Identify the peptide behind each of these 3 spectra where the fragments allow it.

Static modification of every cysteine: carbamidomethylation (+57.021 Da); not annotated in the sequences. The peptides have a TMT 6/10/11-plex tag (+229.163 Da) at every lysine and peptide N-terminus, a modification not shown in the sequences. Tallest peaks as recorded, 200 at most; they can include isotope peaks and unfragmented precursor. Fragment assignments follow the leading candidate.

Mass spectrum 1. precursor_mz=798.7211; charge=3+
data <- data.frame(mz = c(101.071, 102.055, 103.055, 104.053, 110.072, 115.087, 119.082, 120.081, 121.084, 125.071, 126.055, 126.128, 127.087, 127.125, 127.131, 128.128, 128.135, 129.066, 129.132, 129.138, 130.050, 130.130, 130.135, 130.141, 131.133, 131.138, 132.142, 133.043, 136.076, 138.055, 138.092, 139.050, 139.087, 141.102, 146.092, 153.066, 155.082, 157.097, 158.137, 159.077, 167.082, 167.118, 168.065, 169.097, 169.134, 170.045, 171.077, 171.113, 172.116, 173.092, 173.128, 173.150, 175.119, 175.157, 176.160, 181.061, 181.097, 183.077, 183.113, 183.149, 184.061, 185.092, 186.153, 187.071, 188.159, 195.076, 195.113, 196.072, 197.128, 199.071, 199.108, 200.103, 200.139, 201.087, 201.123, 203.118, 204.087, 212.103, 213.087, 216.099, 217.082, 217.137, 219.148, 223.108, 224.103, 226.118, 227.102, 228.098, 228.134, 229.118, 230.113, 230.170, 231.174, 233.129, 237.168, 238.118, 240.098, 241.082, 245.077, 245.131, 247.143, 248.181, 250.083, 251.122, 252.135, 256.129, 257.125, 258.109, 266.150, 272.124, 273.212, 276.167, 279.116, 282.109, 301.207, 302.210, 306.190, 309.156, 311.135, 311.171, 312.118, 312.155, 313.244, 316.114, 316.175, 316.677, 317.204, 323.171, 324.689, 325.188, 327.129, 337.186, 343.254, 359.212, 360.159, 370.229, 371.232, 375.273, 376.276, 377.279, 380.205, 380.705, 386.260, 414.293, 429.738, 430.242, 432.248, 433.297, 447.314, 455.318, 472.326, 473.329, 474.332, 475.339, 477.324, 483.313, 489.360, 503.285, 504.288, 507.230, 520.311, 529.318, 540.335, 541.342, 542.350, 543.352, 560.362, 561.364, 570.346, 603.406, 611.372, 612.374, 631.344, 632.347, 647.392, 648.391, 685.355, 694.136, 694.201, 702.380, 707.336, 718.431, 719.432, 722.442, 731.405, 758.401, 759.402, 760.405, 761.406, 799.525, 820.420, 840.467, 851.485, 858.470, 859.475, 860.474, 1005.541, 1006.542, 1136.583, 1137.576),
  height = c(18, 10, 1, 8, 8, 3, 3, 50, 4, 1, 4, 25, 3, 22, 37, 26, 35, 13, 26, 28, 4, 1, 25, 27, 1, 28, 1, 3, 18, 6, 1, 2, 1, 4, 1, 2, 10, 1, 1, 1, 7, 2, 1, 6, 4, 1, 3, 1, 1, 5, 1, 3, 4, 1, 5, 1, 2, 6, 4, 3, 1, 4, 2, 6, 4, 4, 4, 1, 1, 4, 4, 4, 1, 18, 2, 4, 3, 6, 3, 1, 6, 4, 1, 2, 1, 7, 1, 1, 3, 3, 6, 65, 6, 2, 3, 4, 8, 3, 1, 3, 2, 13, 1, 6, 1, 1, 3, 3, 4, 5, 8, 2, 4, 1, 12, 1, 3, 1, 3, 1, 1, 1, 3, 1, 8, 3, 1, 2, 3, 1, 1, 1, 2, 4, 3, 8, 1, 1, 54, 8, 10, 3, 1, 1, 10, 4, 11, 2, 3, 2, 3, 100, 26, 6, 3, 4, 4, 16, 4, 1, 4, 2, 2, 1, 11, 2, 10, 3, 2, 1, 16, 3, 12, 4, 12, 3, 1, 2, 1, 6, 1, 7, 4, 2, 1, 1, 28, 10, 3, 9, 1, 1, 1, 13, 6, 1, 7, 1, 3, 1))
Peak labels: no ion series assigned
Matches: none found

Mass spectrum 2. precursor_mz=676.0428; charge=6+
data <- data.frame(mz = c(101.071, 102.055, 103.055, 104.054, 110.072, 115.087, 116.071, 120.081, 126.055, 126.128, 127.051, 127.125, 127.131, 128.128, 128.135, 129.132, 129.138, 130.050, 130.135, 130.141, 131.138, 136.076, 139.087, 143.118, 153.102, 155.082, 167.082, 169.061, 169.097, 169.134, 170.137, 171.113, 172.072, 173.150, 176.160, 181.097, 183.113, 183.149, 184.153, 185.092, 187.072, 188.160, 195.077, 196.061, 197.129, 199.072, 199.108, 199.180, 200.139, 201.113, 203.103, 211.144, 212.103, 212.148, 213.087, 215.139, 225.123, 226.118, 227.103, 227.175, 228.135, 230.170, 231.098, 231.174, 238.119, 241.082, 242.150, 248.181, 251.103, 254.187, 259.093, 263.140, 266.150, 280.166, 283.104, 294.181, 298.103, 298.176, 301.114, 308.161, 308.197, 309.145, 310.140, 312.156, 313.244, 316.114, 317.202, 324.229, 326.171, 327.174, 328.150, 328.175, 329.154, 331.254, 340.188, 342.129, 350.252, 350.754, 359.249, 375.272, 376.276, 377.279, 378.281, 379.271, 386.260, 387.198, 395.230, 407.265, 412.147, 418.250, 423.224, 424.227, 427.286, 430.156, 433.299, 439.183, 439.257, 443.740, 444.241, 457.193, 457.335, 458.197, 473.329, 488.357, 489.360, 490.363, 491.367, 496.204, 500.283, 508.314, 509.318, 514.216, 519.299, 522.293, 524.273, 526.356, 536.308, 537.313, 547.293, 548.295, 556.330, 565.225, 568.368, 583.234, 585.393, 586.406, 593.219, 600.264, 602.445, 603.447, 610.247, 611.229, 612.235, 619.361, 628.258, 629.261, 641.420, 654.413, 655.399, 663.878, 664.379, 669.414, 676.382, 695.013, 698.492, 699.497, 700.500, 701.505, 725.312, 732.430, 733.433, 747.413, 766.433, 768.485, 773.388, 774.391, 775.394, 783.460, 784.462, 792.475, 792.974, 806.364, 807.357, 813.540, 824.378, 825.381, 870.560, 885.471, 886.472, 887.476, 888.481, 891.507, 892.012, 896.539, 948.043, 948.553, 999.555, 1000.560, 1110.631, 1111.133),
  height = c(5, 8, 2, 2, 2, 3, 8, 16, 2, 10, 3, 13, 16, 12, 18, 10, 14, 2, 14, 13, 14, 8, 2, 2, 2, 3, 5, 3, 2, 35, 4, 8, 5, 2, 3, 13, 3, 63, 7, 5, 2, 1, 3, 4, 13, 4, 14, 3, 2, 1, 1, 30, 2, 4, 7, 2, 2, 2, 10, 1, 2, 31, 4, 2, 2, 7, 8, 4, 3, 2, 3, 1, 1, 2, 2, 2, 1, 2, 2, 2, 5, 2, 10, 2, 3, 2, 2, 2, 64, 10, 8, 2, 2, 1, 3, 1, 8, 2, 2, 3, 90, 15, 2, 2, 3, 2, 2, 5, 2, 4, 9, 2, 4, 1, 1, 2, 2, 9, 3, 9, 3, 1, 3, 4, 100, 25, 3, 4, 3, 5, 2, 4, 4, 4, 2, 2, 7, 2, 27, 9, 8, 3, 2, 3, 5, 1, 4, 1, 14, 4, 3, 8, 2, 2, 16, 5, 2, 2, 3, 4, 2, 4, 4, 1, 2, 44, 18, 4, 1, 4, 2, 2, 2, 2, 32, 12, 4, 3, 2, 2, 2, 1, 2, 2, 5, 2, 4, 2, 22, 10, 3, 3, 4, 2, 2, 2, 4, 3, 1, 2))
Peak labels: no ion series assigned
Matches: none found

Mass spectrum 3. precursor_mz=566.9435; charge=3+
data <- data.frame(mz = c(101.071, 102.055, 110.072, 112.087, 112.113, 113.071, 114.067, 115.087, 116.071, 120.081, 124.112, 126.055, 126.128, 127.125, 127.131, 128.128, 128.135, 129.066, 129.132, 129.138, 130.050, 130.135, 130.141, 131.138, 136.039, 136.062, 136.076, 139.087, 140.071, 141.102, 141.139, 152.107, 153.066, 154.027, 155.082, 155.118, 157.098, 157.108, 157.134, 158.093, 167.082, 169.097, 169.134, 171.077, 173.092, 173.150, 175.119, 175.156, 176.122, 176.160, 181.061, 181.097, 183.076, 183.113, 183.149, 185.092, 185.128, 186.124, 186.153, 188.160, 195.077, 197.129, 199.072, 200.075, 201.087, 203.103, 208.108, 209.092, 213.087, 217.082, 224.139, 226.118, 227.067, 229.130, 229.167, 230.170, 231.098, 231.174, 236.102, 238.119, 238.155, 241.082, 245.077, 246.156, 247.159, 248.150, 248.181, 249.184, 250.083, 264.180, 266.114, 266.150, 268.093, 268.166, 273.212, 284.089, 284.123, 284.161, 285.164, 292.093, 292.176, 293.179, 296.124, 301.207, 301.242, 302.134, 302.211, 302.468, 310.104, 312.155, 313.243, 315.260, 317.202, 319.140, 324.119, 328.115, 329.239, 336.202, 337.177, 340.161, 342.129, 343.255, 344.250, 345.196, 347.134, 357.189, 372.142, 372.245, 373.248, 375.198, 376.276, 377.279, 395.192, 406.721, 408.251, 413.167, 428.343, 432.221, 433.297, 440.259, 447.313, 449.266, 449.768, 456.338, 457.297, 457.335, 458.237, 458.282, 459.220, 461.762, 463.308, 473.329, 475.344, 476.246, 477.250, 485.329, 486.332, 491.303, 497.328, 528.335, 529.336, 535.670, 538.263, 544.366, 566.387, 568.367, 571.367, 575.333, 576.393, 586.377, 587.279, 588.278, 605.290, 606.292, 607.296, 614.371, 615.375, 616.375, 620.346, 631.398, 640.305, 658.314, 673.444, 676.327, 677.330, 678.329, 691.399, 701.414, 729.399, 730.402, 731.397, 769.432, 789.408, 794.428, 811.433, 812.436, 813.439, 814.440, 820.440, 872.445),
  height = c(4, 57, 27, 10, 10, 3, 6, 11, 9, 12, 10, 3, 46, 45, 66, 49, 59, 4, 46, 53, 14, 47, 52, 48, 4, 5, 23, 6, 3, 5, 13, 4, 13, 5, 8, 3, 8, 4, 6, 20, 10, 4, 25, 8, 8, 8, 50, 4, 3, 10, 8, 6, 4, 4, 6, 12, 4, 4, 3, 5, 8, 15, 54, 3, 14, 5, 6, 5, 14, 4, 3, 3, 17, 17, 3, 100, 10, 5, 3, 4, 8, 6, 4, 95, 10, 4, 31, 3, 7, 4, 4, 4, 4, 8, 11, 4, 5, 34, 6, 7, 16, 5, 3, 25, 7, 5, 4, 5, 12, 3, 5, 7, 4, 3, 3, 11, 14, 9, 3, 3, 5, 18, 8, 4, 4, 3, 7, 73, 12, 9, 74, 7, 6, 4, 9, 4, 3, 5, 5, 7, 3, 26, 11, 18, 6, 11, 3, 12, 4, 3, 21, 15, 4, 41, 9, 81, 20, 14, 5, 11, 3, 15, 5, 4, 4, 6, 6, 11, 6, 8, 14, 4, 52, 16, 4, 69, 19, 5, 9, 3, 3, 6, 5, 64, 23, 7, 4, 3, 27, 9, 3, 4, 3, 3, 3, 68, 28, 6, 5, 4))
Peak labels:
102.055 immonium E
112.087 immonium R-NH3
126.128 reporter
127.125 reporter
127.131 reporter
128.128 reporter
128.135 reporter
129.132 reporter
129.138 reporter
130.135 reporter
130.141 reporter
131.138 reporter
157.108 y1-H2O
157.134 internal AL-CO
158.093 y1-NH3
173.092 internal AE-CO
175.119 y1
176.122 y1 iso1
183.076 internal AE-H2O
185.128 internal AL
201.087 internal AE
203.103 internal ET-CO
213.087 internal ET-H2O
217.082 internal ED-CO
227.067 internal ED-H2O
229.130 y2-NH3
230.170 tag ion
231.098 internal ET
231.174 tag ion iso1
245.077 internal ED
246.156 y2
247.159 y2 iso1
273.212 a1
284.123 internal AET-H2O
301.207 b1
302.134 internal AET
302.211 b1 iso1
344.250 a2
357.189 y3-H2O
372.245 b2
373.248 b2 iso1
375.198 y3
457.335 a3
458.237 y4-H2O
459.220 y4-NH3
476.246 y4
477.250 y4 iso1
485.329 b3
486.332 b3 iso1
586.377 a4
587.279 y5-H2O
588.278 y5-H2O iso1
605.290 y5
606.292 y5 iso1
607.296 y5 iso2
614.371 b4
615.375 b4 iso1
616.375 b4 iso2
658.314 y6-H2O
676.327 y6
677.330 y6 iso1
678.329 y6 iso2
701.414 a5
729.399 b5
730.402 b5 iso1
731.397 b5 iso2
789.408 y7
812.436 b6-H3PO4
813.439 b6-H3PO4 iso1
814.440 b6-H3PO4 iso2
872.445 y8-H3PO4
Matches: {"AALEDT[+79.9663]LAETEAR": "99%"}

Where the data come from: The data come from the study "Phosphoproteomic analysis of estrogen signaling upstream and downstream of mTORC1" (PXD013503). The sample analysed here came from Homo sapiens. Acquired on Q Exactive.